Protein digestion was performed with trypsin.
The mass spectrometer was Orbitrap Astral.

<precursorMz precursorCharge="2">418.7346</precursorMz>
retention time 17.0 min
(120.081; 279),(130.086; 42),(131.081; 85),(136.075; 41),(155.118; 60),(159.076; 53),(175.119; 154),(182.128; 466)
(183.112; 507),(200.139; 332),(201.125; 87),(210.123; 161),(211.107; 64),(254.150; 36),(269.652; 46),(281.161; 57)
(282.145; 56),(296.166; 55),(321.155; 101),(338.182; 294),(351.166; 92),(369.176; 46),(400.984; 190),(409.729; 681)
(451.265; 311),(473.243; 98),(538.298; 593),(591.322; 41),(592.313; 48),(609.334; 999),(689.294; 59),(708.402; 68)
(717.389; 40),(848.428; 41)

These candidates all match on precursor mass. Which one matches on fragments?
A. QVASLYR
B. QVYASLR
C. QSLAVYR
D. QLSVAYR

Selected: A, QVASLYR. Number of matched b and y ions: 7 for A, 3 for B, 3 for C and 3 for D.

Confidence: almost certain, 99%
Marked peaks: 175.12: y1, 338.18: y2, 451.27: y3, 538.30: y4, 269.65: y4^2, 609.33: y5, 708.40: y6, 321.16: y2-NH3, 591.32: y5-H2O, 592.31: y5-NH3, 296.17: y5-H2O^2, 210.12: b2-H2O, 211.11: b2-NH3, 281.16: b3-H2O, 282.15: b3-NH3, 369.18: b4-NH3, 200.14: a2, 409.73: parent-H2O^2, 131.08: internal AS-CO, 159.08: internal AS, 136.08: Imm-Y